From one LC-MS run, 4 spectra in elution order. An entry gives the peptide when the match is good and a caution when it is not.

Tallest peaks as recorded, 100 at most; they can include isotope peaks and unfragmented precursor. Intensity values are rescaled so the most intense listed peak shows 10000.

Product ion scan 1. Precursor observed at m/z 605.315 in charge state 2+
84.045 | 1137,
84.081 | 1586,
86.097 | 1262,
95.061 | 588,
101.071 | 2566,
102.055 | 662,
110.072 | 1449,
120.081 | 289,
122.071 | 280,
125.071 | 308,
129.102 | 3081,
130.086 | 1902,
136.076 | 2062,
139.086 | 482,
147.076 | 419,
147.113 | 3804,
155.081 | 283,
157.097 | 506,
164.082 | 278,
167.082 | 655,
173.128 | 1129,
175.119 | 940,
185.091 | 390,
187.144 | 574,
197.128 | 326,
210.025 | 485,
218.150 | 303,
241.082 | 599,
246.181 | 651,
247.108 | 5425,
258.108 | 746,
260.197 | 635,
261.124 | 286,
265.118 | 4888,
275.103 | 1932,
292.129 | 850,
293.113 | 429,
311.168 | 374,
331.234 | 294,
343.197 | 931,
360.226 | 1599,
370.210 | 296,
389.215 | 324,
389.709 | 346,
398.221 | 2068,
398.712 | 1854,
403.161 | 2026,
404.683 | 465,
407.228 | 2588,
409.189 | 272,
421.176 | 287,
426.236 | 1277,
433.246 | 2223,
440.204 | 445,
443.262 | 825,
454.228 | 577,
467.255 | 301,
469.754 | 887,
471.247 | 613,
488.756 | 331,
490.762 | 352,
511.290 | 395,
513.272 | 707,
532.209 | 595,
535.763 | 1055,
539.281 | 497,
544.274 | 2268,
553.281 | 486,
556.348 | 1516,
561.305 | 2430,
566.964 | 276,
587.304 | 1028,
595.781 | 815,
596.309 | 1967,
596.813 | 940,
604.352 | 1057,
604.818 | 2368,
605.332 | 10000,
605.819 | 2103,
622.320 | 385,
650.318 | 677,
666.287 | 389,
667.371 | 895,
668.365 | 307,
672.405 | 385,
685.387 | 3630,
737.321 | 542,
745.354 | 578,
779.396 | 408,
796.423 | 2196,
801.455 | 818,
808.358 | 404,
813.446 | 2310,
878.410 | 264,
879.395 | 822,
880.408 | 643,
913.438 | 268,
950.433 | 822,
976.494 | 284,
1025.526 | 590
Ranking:
1. (ac)-AASHEQAAAALK [very weak, 35%]
Marked peaks:
84.045 imm(E-H2O)
84.081 imm(K-NH3)
86.097 imm(L/I)
101.071 imm(Q)
102.055 imm(E)
110.072 imm(H)
129.102 y1-H2O
130.086 y1-NH3
147.113 y1
157.097 a2
167.082 b2-H2O
185.091 b2
260.197 y2
331.234 y3
404.683 b8 2+
440.204 b9 2+
469.754 y9 2+
513.272 y10 2+
596.309 p-H2O 2+
596.813 p-H2O 2+ iso1
666.287 b6
672.405 y7
737.321 b7
808.358 b8
879.395 b9
950.433 b10

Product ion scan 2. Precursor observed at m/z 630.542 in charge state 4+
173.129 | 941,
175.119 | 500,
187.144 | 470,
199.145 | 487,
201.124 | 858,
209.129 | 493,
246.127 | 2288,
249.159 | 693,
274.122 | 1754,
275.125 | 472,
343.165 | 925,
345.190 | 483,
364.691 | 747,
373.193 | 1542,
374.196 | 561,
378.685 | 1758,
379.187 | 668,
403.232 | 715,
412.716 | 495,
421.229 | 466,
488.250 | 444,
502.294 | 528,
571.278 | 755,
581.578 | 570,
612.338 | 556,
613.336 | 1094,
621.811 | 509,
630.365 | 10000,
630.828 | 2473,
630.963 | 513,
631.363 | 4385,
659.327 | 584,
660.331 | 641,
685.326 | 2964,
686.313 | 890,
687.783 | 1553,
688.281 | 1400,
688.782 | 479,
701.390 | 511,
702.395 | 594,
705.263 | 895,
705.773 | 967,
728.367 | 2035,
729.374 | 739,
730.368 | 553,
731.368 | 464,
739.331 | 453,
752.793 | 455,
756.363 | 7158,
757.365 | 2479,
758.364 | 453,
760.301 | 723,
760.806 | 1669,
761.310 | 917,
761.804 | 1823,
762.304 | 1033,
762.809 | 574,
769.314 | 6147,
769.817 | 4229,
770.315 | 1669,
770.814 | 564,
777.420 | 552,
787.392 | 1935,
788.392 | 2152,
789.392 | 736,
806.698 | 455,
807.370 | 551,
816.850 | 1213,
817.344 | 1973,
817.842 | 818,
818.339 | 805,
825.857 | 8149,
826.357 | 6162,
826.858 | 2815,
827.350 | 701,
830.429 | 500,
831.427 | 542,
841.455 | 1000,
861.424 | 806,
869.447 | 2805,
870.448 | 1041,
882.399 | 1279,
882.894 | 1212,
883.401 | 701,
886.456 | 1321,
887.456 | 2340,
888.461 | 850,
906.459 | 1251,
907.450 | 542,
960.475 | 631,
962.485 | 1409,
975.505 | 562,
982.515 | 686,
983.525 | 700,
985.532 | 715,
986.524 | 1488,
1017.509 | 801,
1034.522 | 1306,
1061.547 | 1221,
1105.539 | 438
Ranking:
1. TSRPENAIIYSNNEDFQVGQAK with a calcium ion in place of two protons (+37.947 Da) (unlocalised) [strong, 90%]
Marked peaks:
201.124 y2-NH3
343.165 b6 2+
345.190 b3
378.685 b7 2+
379.187 b7 2+ iso1
403.232 y4
502.294 y5
571.278 b5
613.336 y6-NH3
685.326 b6
687.783 y12 2+
688.281 y12 2+ iso1
688.782 y12 2+ iso2
728.367 a7
729.374 a7 iso1
739.331 b7-NH3
756.363 b7
757.365 b7 iso1
758.364 b7 iso2
760.301 y13-H2O 2+
760.806 y13-NH3 2+
761.310 y13-NH3 2+ iso1
769.314 y13 2+
769.817 y13 2+ iso1
770.315 y13 2+ iso2
770.814 y13 2+ iso3
777.420 y7
806.698 y21 3+
816.850 y14-H2O 2+
817.344 y14-NH3 2+
817.842 y14-NH3 2+ iso1
818.339 y14-NH3 2+ iso2
825.857 y14 2+
826.357 y14 2+ iso1
826.858 y14 2+ iso2
841.455 a8
869.447 b8
870.448 b8 iso1
882.399 y15 2+
882.894 y15 2+ iso1
883.401 y15 2+ iso2
982.515 b9
983.525 b9 iso1

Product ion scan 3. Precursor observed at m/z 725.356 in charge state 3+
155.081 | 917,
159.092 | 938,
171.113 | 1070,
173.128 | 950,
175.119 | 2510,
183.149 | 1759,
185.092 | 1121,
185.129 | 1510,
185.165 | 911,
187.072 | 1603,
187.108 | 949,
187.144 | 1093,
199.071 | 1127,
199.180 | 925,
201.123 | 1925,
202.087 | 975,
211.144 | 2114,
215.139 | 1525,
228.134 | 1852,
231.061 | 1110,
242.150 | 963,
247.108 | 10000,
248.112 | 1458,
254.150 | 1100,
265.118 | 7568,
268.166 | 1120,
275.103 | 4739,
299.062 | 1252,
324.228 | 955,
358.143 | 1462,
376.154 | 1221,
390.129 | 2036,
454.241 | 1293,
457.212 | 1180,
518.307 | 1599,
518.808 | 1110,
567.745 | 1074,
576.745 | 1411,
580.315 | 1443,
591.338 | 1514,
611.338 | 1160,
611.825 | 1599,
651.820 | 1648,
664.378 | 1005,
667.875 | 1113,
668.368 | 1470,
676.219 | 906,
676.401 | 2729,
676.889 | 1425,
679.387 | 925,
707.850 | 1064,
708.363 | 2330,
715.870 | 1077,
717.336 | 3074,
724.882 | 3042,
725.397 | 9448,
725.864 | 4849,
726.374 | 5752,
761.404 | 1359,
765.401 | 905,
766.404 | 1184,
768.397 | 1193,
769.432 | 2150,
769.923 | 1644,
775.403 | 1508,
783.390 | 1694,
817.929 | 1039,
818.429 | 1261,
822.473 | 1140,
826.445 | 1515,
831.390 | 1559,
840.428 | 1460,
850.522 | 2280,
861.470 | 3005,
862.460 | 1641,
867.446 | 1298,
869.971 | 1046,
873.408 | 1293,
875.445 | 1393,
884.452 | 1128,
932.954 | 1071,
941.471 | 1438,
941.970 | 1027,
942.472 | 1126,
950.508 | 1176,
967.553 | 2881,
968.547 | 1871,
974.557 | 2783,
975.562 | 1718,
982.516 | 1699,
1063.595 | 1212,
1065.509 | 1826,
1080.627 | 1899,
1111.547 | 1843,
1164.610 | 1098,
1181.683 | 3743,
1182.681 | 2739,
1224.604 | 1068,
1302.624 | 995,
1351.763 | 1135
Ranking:
1. EYDDNGEGITIFRPLHLAN [very strong, 99%]
Formula: C96H144N26O32
Calculated monoisotopic mass: 2173.0440 Da
Explained intensity: 30%
Marked peaks:
187.072 y2-NH3
265.118 a2
275.103 b2-H2O
390.129 b3-H2O
454.241 y4
518.307 TIFR internal
591.338 y10 2+
664.378 y6
667.875 y12-NH3 2+
676.219 b6-H2O
676.401 y12 2+
769.432 y14 2+
817.929 y15-NH3 2+
818.429 y15-NH3 2+ iso1
826.445 y15 2+
875.445 y16-NH3 2+
932.954 y17-NH3 2+
941.471 y17 2+
941.970 y17 2+ iso1
942.472 y17 2+ iso2
950.508 y8-NH3
967.553 y8
968.547 y8 iso1
1063.595 y9-NH3
1080.627 y9
1181.683 y10
1182.681 y10 iso1
1351.763 y12

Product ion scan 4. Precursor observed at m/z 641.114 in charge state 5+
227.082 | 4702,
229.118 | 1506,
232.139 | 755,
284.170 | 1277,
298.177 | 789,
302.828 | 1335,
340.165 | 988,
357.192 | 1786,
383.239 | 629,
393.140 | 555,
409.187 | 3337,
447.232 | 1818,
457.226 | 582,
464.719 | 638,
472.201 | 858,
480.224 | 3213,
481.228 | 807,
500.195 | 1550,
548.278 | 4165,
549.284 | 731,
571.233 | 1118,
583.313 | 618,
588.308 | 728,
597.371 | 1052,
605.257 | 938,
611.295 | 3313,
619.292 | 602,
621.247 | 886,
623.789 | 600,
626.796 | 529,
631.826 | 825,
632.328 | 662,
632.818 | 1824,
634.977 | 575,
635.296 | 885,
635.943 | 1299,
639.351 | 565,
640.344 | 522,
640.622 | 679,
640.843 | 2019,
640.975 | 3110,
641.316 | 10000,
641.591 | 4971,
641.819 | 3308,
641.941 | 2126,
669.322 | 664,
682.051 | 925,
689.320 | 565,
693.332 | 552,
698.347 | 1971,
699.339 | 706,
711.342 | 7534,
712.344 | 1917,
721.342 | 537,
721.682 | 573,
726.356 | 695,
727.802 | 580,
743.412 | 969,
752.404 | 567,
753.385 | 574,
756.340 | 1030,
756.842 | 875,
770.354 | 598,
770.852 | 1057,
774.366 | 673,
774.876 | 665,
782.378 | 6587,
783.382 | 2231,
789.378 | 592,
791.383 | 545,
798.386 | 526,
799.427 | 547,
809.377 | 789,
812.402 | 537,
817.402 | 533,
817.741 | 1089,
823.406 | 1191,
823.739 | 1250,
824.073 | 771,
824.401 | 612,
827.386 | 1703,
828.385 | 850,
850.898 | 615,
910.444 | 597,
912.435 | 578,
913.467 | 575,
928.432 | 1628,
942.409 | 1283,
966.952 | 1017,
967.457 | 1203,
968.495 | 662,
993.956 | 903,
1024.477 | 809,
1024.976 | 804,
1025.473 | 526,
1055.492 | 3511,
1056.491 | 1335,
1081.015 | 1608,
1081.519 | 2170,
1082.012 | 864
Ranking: no confident match

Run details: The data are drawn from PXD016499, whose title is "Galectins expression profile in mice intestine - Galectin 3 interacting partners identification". Species sampled: Mus musculus. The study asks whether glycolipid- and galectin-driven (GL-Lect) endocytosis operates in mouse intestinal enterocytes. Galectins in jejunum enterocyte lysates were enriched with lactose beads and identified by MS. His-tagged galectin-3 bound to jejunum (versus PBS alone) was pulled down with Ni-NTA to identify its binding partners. Recorded for this sample: strain: C57BL/6; material: jejunum enterocytes. Digested with trypsin. The technique used to fragment the peptides was HCD.